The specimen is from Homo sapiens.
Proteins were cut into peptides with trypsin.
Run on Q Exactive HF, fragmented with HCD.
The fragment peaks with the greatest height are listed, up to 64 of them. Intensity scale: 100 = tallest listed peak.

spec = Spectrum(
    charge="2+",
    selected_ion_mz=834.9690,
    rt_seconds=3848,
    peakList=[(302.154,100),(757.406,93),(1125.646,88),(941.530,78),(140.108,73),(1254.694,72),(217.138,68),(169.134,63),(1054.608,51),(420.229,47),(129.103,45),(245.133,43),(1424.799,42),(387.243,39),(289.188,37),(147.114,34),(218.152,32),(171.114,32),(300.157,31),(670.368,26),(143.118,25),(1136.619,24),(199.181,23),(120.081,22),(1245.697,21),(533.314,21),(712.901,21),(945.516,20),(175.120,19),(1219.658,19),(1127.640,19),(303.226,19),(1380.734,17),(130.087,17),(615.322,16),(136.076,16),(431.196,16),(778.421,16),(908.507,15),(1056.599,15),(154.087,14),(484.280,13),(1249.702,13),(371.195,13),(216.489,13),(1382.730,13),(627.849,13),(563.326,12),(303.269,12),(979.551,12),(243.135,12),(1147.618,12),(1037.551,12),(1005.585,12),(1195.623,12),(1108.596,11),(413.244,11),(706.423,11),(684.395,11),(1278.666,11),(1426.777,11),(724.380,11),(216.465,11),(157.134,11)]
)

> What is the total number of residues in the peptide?
15 residues.

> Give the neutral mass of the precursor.
Multiplying (m/z − 1.00728) by 2 gives a neutral mass of 1667.923 Da.

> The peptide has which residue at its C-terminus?
Lysine (K).

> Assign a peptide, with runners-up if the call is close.
LMGLEALK(prop)SHIMAAK [fairly confident]

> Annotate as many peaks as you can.
129.103 (y(1)-H2O), 130.087 (y(1)-NH3), 143.118 (internal-GL-CO), 147.114 (y(1)), 171.114 (internal-GL), 217.138 (a(2)), 218.152 (y(2)), 243.135 (internal-LE), 245.133 (b(2)), 289.188 (y(3)), 300.157 (internal-GLE), 302.154 (b(3)), 371.195 (internal-GLEA), 420.229 (y(4)), 431.196 (internal-MGLE), 533.314 (y(5)), 563.326 (y(10) 2+), 615.322 (b(6)), 627.849 (y(11) 2+), 670.368 (y(6)), 684.395 (y(12) 2+), 712.901 (y(13) 2+), 757.406 (y(7)), 778.421 (y(14) 2+), 941.530 (y(8)), 1054.608 (y(9)), 1125.646 (y(10)), 1136.619 (b(10)), 1249.702 (b(11)), 1254.694 (y(11)), 1380.734 (b(12)), 1424.799 (y(13))

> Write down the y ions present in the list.
y1, y2, y3, y4, y5, y6, y7, y8, y9, y10, y11, y12, y13 and y14.

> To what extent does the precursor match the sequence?
The m/z calculates to 834.9624, so the error is +7.9 ppm.

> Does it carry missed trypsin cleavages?
The peptide contains none.

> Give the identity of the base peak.
It is b(3) at m/z 302.154: the first 3 residues (LMG), charge 1+.